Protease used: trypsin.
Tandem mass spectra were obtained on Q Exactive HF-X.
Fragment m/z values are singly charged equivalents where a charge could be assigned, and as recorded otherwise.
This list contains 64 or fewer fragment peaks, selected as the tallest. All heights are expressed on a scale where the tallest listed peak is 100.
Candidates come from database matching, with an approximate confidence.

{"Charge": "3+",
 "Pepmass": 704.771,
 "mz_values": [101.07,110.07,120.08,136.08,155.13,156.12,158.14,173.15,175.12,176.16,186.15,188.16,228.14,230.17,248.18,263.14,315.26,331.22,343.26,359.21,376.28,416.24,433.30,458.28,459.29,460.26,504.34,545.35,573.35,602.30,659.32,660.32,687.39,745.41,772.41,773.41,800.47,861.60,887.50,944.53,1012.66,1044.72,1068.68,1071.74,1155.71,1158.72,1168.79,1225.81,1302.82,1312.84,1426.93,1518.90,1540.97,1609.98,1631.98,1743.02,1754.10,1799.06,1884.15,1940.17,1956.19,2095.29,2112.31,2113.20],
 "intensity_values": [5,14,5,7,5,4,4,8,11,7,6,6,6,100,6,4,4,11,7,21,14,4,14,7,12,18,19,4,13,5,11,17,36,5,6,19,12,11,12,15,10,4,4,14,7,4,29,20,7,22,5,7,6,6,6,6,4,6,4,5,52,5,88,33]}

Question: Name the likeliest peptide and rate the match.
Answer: (+229.16)-ETLNISGPPLK(+229.16)AGK(+229.16)
Confidence in the match: confident, 99%

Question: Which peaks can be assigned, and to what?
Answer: {"230.17": "whole tag", "331.22": "a1", "359.21": "b1", "376.28": "y1", "433.30": "y2", "460.26": "b2", "504.34": "y3", "545.35": "a3", "573.35": "b3", "687.39": "b4", "800.47": "b5", "861.60": "y4", "887.50": "b6", "944.53": "b7", "1071.74": "y6", "1168.79": "y7", "1225.81": "y8", "1312.84": "y9", "1754.10": "y13", "2112.31": "precursor"}

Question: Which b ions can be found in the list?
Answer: b1, b2, b3, b4, b5, b6 and b7.

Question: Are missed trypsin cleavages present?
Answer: Yes, 1: after K11.

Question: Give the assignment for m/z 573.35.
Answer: m/z: 573.35 | Ion: b3 | Description: the first 3 residues (ETL), charge 1+